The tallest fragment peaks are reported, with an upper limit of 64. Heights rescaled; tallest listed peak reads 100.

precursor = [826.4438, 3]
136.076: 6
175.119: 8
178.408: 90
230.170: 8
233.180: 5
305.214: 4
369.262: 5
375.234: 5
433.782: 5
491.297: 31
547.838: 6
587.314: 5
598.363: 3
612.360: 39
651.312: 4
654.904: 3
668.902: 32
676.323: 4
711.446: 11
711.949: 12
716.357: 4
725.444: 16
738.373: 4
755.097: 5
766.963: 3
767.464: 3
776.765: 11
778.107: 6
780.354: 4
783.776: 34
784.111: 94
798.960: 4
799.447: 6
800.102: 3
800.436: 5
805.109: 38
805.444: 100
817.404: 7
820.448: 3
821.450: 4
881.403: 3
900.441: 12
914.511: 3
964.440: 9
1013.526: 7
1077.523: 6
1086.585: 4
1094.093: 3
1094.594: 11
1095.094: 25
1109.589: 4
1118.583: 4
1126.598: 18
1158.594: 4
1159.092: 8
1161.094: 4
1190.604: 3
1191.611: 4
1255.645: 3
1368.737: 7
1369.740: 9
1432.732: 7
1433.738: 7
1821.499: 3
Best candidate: [TMTpro]-K[TMTpro]EDLELIM[Oxidation]TEM[Oxidation]EISR - confident
PTMs: a TMTpro tag on the N-terminus, a TMTpro tag on K1, oxidation on M8 and oxidation on M11; Elemental formula: C93[13C]14H183N21[15N]4O36S2; Calculated monoisotopic mass: 2476.3050 Da; Precursor mass error: +1.8 ppm; Backbone bonds with an ion: 12 of 14; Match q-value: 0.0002; Protein: Huntingtin-interacting protein K (HYPK, Q9NX55); Location: 84-98; Taxon: Homo sapiens; Measured neutral mass: 2476.310 Da
Interpreted peaks:
136.076: 6 (?)
175.119: 8 (y1)
178.408: 90 (?)
230.170: 8 (?)
233.180: 5 (?)
305.214: 4 (whole tag)
369.262: 5 (b1^2)
375.234: 5 (y3)
433.782: 5 (b2^2)
491.297: 31 (b3^2)
547.838: 6 (b4^2)
587.314: 5 (y5-CH4SO)
598.363: 3 (?)
612.360: 39 (b5^2)
651.312: 4 (y5)
654.904: 3 (?)
668.902: 32 (b6^2)
676.323: 4 (?)
711.446: 11 (?)
711.949: 12 (?)
716.357: 4 (y6-CH4SO)
725.444: 16 (b7^2)
738.373: 4 (?)
755.097: 5 (?)
766.963: 3 (?)
767.464: 3 (?)
776.765: 11 (?)
778.107: 6 (?)
780.354: 4 (y6)
783.776: 34 (?)
784.111: 94 (?)
798.960: 4 (b8^2)
799.447: 6 (?)
800.102: 3 (?)
800.436: 5 (?)
805.109: 38 (precursor-CH4SO^3)
805.444: 100 (precursor-CH4SO^3 iso1)
817.404: 7 (y7-CH4SO)
820.448: 3 (?)
821.450: 4 (?)
881.403: 3 (y7)
900.441: 12 (?)
914.511: 3 (?)
964.440: 9 (y8-CH4SO)
1013.526: 7 (?)
1077.523: 6 (y9-CH4SO)
1086.585: 4 (?)
1094.093: 3 (?)
1094.594: 11 (?)
1095.094: 25 (?)
1109.589: 4 (?)
1118.583: 4 (?)
1126.598: 18 (?)
1158.594: 4 (?)
1159.092: 8 (?)
1161.094: 4 (?)
1190.604: 3 (y10-CH4SO)
1191.611: 4 (y10-CH4SO iso1)
1255.645: 3 (?)
1368.737: 7 (?)
1369.740: 9 (?)
1432.732: 7 (y12-CH4SO)
1433.738: 7 (y12-CH4SO iso1)
1821.499: 3 (?)

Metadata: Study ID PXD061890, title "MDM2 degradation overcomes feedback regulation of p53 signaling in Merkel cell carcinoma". Taxonomy: Homo sapiens. Digestion was done with trypsin. Mass spectrometer Orbitrap Fusion Lumos, fragmentation HCD.